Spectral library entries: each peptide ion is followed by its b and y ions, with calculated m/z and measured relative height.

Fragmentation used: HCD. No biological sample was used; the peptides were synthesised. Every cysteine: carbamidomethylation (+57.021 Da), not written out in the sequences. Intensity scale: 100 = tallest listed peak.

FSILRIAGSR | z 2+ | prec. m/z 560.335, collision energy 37
<pre>
(175.119 96) <y1>
(235.108 69) <b2>
(262.151 4) <y2>
(309.192 3) <b5 2+>
(319.172 23) <y3>
(348.192 17) <b3>
(386.743 12) <y7 2+>
(390.210 63) <y4>
(443.285 14) <y8 2+>
(461.276 4) <b4>
(486.801 23) <y9 2+>
(503.294 100) <y5>
(617.377 42) <b5>
(730.461 24) <b6>
(801.498 19) <b7>
(858.520 17) <b8>
(945.552 30) <b9>
</pre>

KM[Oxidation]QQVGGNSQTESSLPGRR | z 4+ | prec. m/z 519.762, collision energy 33
<pre>
(175.119 10) <y1>
(202.602 3) <b3 2+>
(243.151 5) <y4 2+>
(266.631 10) <b4 2+>
(276.138 5) <b2>
(299.693 1) <y5 2+>
(316.165 3) <b5 2+>
(343.209 2) <y6 2+>
(344.676 3) <b6 2+>
(373.187 1) <b7 2+>
(377.535 1) <y10 3+>
(386.725 19) <y7 2+>
(388.242 1) <y3>
(404.196 9) <b3>
(430.208 2) <b8 2+>
(451.246 24) <y8 2+>
(473.724 6) <b9 2+>
(485.294 9) <y4>
(501.770 81) <y9 2+>
(532.255 40) <b4>
(558.284 3) <y16 3+>
(565.799 30) <y10 2+>
(609.315 37) <y11 2+>
(631.323 10) <b5>
(666.337 15) <y12 2+>
(688.345 4) <b6>
(694.847 29) <y13 2+>
(723.358 100) <y14 2+>
(745.366 5) <b7>
(772.442 2) <y7>
(772.892 6) <y15 2+>
(859.409 3) <b8>
(946.441 1) <b9>
</pre>

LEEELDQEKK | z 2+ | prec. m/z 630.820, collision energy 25
<pre>
(147.113 20) <y1>
(243.134 100) <b2>
(275.208 35) <y2>
(372.177 25) <b3>
(380.714 1) <y6 2+>
(404.250 5) <y3>
(445.235 2) <y7 2+>
(501.219 19) <b4>
(509.756 81) <y8 2+>
(532.309 28) <y4>
(574.278 61) <y9 2+>
(614.303 9) <b5>
(647.336 38) <y5>
(729.330 14) <b6>
(760.420 33) <y6>
(857.389 3) <b7>
(889.463 31) <y7>
(986.431 13) <b8>
(1018.505 90) <y8>
(1114.526 5) <b9>
(1147.548 12) <y9>
</pre>